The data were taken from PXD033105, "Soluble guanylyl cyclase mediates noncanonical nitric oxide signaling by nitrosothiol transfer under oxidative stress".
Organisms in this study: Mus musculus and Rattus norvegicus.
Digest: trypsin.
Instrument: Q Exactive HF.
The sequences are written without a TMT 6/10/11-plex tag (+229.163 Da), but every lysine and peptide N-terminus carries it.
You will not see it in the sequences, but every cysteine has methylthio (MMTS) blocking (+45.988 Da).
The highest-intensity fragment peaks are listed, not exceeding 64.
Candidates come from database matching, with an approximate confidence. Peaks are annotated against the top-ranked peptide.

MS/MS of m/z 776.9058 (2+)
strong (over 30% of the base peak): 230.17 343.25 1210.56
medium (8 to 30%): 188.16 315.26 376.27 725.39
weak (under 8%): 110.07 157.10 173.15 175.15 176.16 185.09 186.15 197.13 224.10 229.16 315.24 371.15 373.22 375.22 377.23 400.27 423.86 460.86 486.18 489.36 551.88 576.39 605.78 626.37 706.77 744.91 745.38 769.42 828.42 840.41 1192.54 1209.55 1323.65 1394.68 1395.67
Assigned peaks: internal PS-CO = 157.10; internal PS = 185.09; cleaved tag = 230.17; a1 = 315.26; b1 = 343.25; internal PSGE = 371.15; y1 = 376.27; internal PSGED = 486.18; y2 = 489.36; y3 = 576.39; y9++ = 605.78; y4 = 725.39; b6 = 828.42; y5 = 840.41; y9-H2O = 1192.54; y9 = 1210.56
Match: IPSGEDCSLK
Confidence in the match: 99%
Mods: only the fixed ones
Elemental formula: C60[13C]8H115N13[15N]2O21S2
Theoretical neutral mass: 1551.8042 Da
Mass error: -4.6 ppm
Share of listed intensity explained: 81%
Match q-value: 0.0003
Protein: Protein SGT1 homolog (Sugt1, B0BN85)
Position in protein: 183-192
Organism: Rattus norvegicus
Neutral mass: 1551.797 Da
Stretches of unproven order: P2-E5